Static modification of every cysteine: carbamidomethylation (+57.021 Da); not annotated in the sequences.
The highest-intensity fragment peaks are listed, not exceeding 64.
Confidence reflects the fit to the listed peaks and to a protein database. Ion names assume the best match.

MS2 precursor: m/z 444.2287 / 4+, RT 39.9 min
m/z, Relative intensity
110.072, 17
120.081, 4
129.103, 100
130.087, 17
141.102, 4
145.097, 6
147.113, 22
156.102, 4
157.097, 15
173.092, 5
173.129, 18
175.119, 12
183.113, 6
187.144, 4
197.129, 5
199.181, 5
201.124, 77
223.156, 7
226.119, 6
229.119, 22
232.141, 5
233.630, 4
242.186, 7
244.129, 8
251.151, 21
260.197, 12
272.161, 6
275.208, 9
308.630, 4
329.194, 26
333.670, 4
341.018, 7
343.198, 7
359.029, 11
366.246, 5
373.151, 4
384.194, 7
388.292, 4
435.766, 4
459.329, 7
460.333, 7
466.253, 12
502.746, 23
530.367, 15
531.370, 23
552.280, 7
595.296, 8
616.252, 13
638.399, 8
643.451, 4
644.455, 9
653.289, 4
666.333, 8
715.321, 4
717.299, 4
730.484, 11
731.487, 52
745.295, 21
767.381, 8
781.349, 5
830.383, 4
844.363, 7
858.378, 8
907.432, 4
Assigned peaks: y1 = 175.119 | y2 = 232.141 | y3 = 329.194 | y4 = 466.253 | y4²⁺ = 233.630 | y5 = 595.296 | y6 = 666.333 | y6²⁺ = 333.670 | y7 = 767.381 | y7²⁺ = 384.194 | b2 = 251.151 | b6 = 653.289 | b7 = 781.349 | a2 = 223.156 | imm(H) = 110.072
Call: LHTEGDQLLTAEHPGR
Confidence: confident, 99%
Competing matches: none
Modifications: none | Theoretical neutral mass: 1772.8806 Da | Bonds covered: 10 of 15 | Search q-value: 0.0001 | From protein: Periplakin (Ppl, Q9R269)

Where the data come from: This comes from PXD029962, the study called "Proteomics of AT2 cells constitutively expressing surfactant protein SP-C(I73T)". The sample derives from Mus musculus. Proteomic comparison of isolated lung alveolar type 2 cells from postnatal day 21 mice. Mice carry the surfactant protein C I73T knock-in mutation, with or without AT2-specific Emc3 deletion, and are compared with controls. The aim is to see how Emc3 loss changes the proteome altered by the mutation. Recorded for this sample: strain: C57BL/6J; material: isolated lung alveolar type 2 cells; genotype: wild type (WT/CreERT). Enzyme used for proteolysis: trypsin. Fragmentation: HCD; instrument: Q Exactive HF.